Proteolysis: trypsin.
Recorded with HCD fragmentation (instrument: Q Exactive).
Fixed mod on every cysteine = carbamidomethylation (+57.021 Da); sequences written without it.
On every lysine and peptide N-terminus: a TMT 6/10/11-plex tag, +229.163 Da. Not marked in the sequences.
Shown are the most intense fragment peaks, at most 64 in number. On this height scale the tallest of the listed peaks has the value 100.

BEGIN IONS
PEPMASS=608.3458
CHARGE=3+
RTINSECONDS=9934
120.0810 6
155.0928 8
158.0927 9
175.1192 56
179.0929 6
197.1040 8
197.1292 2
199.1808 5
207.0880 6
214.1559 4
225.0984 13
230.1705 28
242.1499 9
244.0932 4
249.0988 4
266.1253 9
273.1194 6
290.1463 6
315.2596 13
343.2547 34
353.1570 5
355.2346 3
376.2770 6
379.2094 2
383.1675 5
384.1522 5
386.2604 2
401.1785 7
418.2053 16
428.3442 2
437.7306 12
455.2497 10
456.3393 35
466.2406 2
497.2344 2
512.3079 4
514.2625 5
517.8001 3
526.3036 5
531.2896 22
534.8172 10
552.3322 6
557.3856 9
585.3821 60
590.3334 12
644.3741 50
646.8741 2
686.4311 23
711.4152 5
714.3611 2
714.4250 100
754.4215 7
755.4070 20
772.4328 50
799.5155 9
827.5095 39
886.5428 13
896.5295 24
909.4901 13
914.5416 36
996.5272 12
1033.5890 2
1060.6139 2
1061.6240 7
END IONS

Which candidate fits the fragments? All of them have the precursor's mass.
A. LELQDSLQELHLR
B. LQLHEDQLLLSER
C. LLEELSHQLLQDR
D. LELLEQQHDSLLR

Answer: C
Matches (b and y ions) = 3 for A, 2 for B, 18 for C and 5 for D.

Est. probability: 0.99
Fragment annotation:
b4: 714.4250
b3: 585.3821
y1: 175.1192
y5: 644.3741
y6: 772.4328
b5: 827.5095
b6: 914.5416
b2: 456.3393
b1: 343.2547
whole tag: 230.1705
b6-H2O: 896.5295
a4: 686.4311
y4: 531.2896
y6-NH3: 755.4070
y3: 418.2053
a1: 315.2596
SH internal: 225.0984
y7: 909.4901
a6: 886.5428
b8 2+: 590.3334
y8: 996.5272
y7 2+: 455.2497
y1-NH3: 158.0927
a3: 557.3856
HQ internal: 266.1253
a5: 799.5155
QL internal: 242.1499
SH-CO internal: 197.1040
y6-H2O: 754.4215
y3-NH3: 401.1785
y2-NH3: 273.1194
SH-H2O internal: 207.0880
y2: 290.1463
b7 2+: 526.3036
SHQ internal: 353.1570
y4-NH3: 514.2625
QD internal: 244.0932
QL-CO internal: 214.1559
QLL internal: 355.2346
HQL internal: 379.2094
LSHQ internal: 466.2406
a2: 428.3442
b9 2+: 646.8741
b7-H2O: 1033.5890